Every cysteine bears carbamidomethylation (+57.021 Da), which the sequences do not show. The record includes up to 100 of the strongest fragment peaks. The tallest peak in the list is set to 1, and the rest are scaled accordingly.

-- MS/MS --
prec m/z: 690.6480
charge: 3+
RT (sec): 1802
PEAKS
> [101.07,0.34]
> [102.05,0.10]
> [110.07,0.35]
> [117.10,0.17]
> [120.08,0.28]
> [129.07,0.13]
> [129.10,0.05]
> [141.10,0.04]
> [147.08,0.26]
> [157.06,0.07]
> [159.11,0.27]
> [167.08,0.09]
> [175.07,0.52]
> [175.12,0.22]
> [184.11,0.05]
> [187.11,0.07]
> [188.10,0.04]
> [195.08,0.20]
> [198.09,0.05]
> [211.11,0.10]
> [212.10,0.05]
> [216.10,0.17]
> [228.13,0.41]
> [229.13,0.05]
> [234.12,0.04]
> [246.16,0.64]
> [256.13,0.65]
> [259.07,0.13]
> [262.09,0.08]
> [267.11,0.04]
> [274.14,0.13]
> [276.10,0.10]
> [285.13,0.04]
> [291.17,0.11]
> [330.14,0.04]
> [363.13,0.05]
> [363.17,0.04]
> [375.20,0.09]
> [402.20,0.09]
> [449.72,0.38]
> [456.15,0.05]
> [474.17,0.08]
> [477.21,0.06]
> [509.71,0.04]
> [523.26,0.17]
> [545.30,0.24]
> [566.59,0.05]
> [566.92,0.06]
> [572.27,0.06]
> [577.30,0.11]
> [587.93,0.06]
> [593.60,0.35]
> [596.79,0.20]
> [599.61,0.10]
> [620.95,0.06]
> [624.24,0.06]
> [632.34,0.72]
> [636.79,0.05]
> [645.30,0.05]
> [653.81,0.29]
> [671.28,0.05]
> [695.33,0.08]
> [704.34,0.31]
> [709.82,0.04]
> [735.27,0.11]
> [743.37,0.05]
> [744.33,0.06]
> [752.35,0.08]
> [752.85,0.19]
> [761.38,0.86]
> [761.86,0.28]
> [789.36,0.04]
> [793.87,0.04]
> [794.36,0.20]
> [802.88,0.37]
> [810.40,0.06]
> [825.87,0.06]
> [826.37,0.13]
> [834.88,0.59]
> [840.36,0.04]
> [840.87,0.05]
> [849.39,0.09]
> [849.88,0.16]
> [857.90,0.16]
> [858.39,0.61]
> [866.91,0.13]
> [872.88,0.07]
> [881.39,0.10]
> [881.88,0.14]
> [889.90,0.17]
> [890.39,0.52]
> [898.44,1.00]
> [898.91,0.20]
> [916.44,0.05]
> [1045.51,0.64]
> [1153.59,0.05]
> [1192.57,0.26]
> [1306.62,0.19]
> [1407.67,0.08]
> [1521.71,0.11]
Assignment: SSVQM(ox)NTNFFHESGLEAR
ID confidence: 99%
PTMs: oxidation on M5
Mass error: -2.5 ppm
Intensity explained: 74%
Bond coverage: 15 of 17
From protein: Apolipoprotein B-100 (Apob, E9Q414)
Organism: Mus musculus
Interpreted peaks:
y1 +R	175.12
y2 +A	246.16
y3 +E	375.20
y3 2+	188.10
y5 +GL	545.30
y6 +S	632.34
y7 +E	761.38
y8 +H	898.44
y8 2+	449.72
y9 +F	1045.51
y9 2+	523.26
y10 +F	1192.57
y10 2+	596.79
y11 +N	1306.62
y11 2+	653.81
y12 +T	1407.67
y12 2+	704.34
y13 +N	1521.71
y14 2+ +M(ox)	834.88
y15 2+ +Q	898.91
b2 +SS	175.07
b3 +V	274.14
b4 +Q	402.20
y2-NH3	229.13
y7-H2O	743.37
y11-NH3 2+	645.30
y12-H2O 2+	695.33
y13-H2O 2+	752.35
y13-NH3 2+	752.85
y14-CH4SO 2+	802.88
y14-H2O 2+	825.87
y14-NH3 2+	826.37
y15-CH4SO 2+	866.91
y15-H2O 2+	889.90
y15-NH3 2+	890.39
b2-H2O	157.06
b3-H2O	256.13
a2	147.08
int(SV-CO)	159.11
int(SV)	187.11
int(NT-H2O)	198.09
int(NT)	216.10
int(VQ)	228.13
int(M(ox)N)	262.09
int(HE)	267.11
int(QM(ox))	276.10
int(FH)	285.13
int(NTN)	330.14
int(M(ox)NT)	363.13
int(TNF)	363.17
int(NTNF)	477.21
imm. Q	101.07
imm. E	102.05
imm. H	110.07
imm. F	120.08

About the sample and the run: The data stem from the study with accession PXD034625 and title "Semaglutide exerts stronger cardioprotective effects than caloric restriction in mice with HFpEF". The analysed material came from Mus musculus. Digestion was done with trypsin. The data were collected using HCD fragmentation.